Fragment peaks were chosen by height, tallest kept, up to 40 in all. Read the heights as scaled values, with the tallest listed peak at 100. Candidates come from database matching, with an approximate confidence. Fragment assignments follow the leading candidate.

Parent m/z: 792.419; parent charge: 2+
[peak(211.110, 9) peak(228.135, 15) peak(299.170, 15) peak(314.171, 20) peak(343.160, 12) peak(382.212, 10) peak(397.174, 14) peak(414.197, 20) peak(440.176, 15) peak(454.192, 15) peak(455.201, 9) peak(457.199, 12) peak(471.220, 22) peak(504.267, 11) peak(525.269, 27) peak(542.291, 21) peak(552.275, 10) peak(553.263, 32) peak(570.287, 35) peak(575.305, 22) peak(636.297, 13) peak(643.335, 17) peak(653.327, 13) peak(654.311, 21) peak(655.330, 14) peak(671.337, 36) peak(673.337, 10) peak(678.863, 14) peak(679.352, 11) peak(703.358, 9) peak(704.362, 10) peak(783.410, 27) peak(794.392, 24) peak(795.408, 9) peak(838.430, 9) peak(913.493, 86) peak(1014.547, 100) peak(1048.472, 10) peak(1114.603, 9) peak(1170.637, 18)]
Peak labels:
504.27  y4
575.31  y5 +A
703.36  y6 +Q
913.49  y8 +PI
1014.55  y9 +T
1170.64  y11 +GV
643.34  y12++ +D
678.86  y13++ +A
228.14  b2 +LN
299.17  b3 +A
414.20  b4 +D
471.22  b5 +G
570.29  b6 +V
671.34  b7 +T
211.11  b2-NH3
397.17  b4-NH3
454.19  b5-NH3
552.28  b6-H2O
553.26  b6-NH3
653.33  b7-H2O
654.31  b7-NH3
542.29  a6
783.41  prec-H2O++
343.16  internal ADGV
525.27  internal PIQAD
Sequence: LNADGVTPIQADLEK
Match confidence: 0.98
Mods: none
Calculated mass: 1582.8203 Da
Intensity explained: 77%
Observed mass: 1582.823 Da

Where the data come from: The sample was obtained from Phocaeicola dorei CL02T00C15. Experimental condition: strain: CL02T00C15; medium: SAB+ broth. Digestion protease: trypsin. Analysis was carried out on timsTOF Pro.